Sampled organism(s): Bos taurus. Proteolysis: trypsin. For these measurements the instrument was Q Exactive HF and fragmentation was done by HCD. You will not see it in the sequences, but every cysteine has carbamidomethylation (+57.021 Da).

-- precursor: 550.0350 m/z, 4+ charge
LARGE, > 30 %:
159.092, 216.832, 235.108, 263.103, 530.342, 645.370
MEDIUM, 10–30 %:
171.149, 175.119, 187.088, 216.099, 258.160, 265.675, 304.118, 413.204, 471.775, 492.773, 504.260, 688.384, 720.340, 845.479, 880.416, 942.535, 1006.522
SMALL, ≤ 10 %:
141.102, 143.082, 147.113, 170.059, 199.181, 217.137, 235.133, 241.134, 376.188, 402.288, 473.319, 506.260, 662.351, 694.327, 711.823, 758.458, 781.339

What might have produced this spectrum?
DFIWGHREDVPSLDGAVRK (confident, 99%)

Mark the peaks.
y1 (147.113); immonium W (159.092); a2 (235.108); b2 (263.103); y5^2 (265.675); b3 (376.188); y3 (402.288); internal PSLD (413.204); y9^2 (471.775); y4 (473.319); internal FIWG (504.260); y5 (530.342); y6 (645.370); b12-NH3^2 (711.823); b12^2 (720.340); y7 (758.458); y8 (845.479); y9 (942.535)

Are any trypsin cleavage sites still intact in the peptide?
Count: 2. Location: after R7 and R18.

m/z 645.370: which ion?
m/z 645.370 is labelled y6, which refers to the last 6 residues (DGAVRK), charge 1+.